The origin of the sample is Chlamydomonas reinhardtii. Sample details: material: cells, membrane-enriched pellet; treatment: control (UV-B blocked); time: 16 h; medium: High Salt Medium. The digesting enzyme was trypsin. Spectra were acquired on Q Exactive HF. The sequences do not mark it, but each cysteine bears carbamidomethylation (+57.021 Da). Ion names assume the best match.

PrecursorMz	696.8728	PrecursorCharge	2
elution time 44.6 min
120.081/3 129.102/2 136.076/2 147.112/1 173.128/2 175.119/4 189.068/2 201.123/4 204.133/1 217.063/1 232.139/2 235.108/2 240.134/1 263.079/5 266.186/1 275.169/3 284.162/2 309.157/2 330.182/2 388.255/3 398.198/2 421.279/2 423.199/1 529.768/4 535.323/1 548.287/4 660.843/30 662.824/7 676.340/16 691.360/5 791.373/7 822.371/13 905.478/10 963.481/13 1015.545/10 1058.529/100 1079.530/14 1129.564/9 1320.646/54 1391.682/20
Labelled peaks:
129.102: y1-18
147.112: y1
173.128: a2
201.123: b2
204.133: y2
275.169: y3
388.255: y4
676.340: b7
791.373: b8
1015.545: y11-64
1079.530: y11
Leading candidate: ISLGSAM(ox)DTLLAGK 90%
Monoisotopic mass: 1391.7330 Da; Measured neutral mass: 1391.731 Da